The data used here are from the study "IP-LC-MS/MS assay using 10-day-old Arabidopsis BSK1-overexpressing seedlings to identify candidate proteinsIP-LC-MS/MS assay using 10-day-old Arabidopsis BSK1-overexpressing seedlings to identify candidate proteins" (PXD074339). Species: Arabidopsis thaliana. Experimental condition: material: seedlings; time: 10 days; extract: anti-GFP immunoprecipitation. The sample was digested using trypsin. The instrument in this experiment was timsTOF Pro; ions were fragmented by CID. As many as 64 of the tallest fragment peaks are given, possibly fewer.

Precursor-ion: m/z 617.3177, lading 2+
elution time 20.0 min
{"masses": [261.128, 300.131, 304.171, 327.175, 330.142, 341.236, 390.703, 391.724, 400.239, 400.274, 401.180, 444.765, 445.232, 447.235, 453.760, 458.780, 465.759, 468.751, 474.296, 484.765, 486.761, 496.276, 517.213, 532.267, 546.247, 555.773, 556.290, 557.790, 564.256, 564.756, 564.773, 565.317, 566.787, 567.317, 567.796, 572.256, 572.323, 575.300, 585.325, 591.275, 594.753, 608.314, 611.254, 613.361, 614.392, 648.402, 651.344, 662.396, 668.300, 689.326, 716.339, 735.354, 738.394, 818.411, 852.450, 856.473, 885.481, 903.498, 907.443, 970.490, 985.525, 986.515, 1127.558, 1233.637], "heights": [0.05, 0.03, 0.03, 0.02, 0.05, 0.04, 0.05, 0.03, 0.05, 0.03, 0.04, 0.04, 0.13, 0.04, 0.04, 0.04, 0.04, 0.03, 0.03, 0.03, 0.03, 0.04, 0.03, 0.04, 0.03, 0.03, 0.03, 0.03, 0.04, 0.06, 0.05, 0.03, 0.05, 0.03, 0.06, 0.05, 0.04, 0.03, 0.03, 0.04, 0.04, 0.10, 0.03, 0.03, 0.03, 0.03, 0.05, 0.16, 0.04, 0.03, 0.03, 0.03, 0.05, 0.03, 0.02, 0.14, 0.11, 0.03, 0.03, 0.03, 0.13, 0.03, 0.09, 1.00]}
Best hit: TFEGHTSSVLR - almost certain, 99%
Modifications: none; Calculated monoisotopic mass: 1232.6149 Da; Precursor error: +4.8 ppm; Explained intensity: 45%; Neutral mass: 1232.621 Da; Residues the ladder does not order: G4-H5, T6-S7, S8-R11
Ions assigned: 474.296 y4; 662.396 y6; 856.473 y8; 985.525 y9; 566.787 y10(2+); 572.256 b5; 391.724 y7-NH3(2+); 557.790 y10-H2O(2+); 608.314 precursor-H2O(2+); 1233.637 precursor